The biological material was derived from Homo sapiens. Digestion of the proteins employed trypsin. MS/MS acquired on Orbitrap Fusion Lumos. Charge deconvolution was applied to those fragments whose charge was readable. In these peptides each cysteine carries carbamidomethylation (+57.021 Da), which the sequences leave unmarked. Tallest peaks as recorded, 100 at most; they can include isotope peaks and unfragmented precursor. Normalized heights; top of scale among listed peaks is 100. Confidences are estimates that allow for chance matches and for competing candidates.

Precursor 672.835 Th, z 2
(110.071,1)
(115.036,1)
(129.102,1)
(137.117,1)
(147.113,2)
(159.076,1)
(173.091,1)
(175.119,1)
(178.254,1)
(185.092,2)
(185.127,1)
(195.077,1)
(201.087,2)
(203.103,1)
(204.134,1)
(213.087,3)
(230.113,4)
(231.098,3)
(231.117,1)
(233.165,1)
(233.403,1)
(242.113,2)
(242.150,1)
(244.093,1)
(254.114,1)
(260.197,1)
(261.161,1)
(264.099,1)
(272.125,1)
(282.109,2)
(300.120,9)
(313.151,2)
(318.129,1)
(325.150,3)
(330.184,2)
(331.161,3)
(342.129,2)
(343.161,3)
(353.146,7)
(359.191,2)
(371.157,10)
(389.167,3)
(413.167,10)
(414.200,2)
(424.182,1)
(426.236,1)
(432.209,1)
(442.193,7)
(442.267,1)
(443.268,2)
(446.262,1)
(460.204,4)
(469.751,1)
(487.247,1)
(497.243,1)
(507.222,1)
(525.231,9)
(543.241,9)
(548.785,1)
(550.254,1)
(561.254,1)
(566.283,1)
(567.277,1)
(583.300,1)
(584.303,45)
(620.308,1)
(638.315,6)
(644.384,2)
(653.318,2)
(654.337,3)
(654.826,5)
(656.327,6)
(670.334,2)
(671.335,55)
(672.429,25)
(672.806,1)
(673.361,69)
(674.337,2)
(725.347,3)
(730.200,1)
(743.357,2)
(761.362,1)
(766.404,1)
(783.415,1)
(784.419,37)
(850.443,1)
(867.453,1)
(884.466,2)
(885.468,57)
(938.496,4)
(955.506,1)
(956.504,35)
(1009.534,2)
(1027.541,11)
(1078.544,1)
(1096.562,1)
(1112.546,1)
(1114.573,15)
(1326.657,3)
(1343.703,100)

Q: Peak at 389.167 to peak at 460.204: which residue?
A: The residue matching the gap of 71.037 is alanine (A), residue mass 71.037.

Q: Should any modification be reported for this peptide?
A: Reportable modification: yes; a heavy SILAC label on R14.

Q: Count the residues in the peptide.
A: Residue count: 14.

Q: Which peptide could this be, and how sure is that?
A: ETSAATLSPGASSR[Label:13C(6)15N(4)] - 99%

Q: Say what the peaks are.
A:
885.468 → y9
584.303 → y6
784.419 → y8
956.504 → y10
1114.573 → y12
1027.541 → y11
371.157 → b4-18
300.120 → b3-18
543.241 → b6-18
442.193 → b5-18
656.327 → b7-18
938.496 → y10-18
460.204 → b5
230.113 → internal SAA
213.087 → b2-18
231.098 → b2
331.161 → internal TSAA
389.167 → b4
743.357 → b8-18
1009.534 → y11-18
242.113 → internal SPG
313.151 → internal SPGA
653.318 → y7-18
185.092 → internal SP
359.191 → y3
159.076 → internal SA
432.209 → a5
203.103 → a2
318.129 → b3
469.751 → y10-18^2
567.277 → y6-17
867.453 → y9-18
548.785 → y12-18^2
561.254 → b6
487.247 → y5
231.117 → internal SAA isotope
173.091 → internal AT
1096.562 → y12-18
766.404 → y8-18
185.127 → y1
761.362 → b8

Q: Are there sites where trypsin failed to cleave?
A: No.

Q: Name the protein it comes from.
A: Testis-expressed protein 264 (TEX264, Q9Y6I9), residues 237 to 250.

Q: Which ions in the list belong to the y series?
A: y1, y3, y5, y6, y8, y9, y10, y11 and y12.

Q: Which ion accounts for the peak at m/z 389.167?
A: m/z 389.167 is b4: the first 4 residues (ETSA), charge 1+.